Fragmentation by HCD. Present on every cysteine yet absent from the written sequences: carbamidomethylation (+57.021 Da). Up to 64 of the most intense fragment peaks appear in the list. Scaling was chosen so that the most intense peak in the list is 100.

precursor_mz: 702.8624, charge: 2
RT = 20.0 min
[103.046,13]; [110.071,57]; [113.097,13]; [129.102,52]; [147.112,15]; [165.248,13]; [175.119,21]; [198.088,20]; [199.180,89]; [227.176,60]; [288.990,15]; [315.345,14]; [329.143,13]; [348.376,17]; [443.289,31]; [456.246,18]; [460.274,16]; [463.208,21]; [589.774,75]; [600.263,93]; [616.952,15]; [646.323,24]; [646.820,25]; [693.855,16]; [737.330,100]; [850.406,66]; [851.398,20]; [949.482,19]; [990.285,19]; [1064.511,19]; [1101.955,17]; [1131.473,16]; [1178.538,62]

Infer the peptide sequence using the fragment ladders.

The 2+ precursor at m/z 702.8624 corresponds to a neutral mass of 1403.710 Da.

y fragments, read from the C-terminus, starting with one water and one proton (19.018):
y1 175.119: +156.101 = R
y3 463.208: +288.089 = a gap (could be C(+57.02) + Q, in either order)
y4 600.263: +137.055 = H
y5 737.330: +137.067 = H
y6 850.406: +113.076 = L/I
y7 949.482: +99.076 = V
y8 1064.511: +115.029 = D
y9 1178.538: +114.027 = N
Step from the final y ion to the whole peptide (MH+): 226.18 = possibly L/I + L/I

The b-ion series, read from the N-terminus, with a start of 1.007 (one proton):
b2 227.176: +226.169 = possibly L/I + L/I
b4 456.246: +229.070 = a gap (could be D + N, in either order)

Partial sequence: [gap 226.169]NDVLHH[gap 288.089]R. L = Leu or Ile.

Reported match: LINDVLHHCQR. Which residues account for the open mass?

Gap 226.169 -> LI (226.168)
Gap 288.089 -> C(+57.02)Q (288.089)
Whole peptide: calculated 1403.709 Da, measured 1403.710.

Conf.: very high, 99%
Peak identities: 737.330 y5, 600.263 y4, 199.180 a2, 589.774 y9++, 850.406 y6, 1178.538 y9, 227.176 b2, 110.071 imm(H), 646.820 y10++ isotope, 646.323 y10++, 175.119 y1, 463.208 y3, 949.482 y7, 1064.511 y8, 456.246 b4, 693.855 precursor-H2O++, 329.143 int(NDV)